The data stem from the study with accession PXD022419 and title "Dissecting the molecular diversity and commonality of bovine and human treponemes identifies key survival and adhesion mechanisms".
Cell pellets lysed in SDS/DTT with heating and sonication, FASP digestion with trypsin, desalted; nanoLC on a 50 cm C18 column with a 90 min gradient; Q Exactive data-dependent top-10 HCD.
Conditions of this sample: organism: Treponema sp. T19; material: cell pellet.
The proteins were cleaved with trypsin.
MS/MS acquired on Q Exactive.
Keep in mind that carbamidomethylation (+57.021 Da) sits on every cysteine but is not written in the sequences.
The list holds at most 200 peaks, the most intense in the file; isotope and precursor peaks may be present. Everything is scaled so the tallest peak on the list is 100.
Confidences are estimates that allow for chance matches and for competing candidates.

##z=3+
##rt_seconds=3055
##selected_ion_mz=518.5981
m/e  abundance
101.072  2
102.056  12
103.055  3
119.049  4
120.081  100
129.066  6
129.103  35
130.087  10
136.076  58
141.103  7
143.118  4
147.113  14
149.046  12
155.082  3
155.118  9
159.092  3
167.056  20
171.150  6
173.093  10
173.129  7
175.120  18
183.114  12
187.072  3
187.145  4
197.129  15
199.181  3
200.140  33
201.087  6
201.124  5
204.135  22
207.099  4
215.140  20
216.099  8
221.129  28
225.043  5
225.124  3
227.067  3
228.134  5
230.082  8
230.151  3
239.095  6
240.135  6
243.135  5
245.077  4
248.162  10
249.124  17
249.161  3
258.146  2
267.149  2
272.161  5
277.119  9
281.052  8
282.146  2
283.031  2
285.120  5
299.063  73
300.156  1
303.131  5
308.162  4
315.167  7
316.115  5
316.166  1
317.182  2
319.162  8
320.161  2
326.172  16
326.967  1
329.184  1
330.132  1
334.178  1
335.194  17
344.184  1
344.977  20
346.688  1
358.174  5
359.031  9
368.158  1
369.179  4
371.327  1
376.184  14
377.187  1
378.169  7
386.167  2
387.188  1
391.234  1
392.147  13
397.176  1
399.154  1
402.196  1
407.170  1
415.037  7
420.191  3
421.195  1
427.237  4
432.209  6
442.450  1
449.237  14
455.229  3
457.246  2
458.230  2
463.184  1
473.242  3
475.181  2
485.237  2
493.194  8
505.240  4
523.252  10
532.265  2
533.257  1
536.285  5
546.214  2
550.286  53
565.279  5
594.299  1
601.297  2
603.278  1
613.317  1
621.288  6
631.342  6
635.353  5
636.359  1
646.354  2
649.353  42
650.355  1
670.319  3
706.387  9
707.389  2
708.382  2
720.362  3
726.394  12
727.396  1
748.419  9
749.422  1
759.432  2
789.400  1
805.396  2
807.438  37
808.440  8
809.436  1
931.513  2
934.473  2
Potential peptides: {"EITFEDAVVTNSTK": 0.99}
PTMs: none; Chemical formula: C67H108N16O26; Calculated mass: 1552.7621 Da; Error: +6.7 ppm; Explained intensity: 38%; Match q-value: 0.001; Source protein: PpiC domain-containing protein (HMPREF9195_01846, A0AA87TEE2); Position in protein: 253-266; Measured neutral mass: 1552.772 Da; Residues the ladder does not order: E1-I2, E5-A7
Interpreted peaks: 102.056 [a1]; 120.081 [imm. F]; 129.103 [y1-H2O]; 130.087 [y1-NH3]; 147.113 [y1]; 215.140 [a2]; 225.124 [y4(2+)]; 230.151 [y2-H2O]; 243.135 [b2]; 248.162 [y2]; 285.120 [int. TNS-H2O]; 303.131 [int. TNS]; 315.167 [int. VTN]; 316.115 [int. EDA]; 317.182 [y3-H2O]; 326.172 [b3-H2O]; 335.194 [y3]; 344.184 [b3]; 378.169 [int. TFE]; 392.147 [int. FED]; 432.209 [y4-NH3]; 449.237 [y4]; 463.184 [int. FEDA]; 473.242 [b4-H2O]; 493.194 [int. TFED]; 532.265 [y10(2+)]; 533.257 [y5-NH3]; 550.286 [y5]; 631.342 [y6-H2O]; 649.353 [y6]; 650.355 [y6+i]; 748.419 [y7]; 749.422 [y7+i]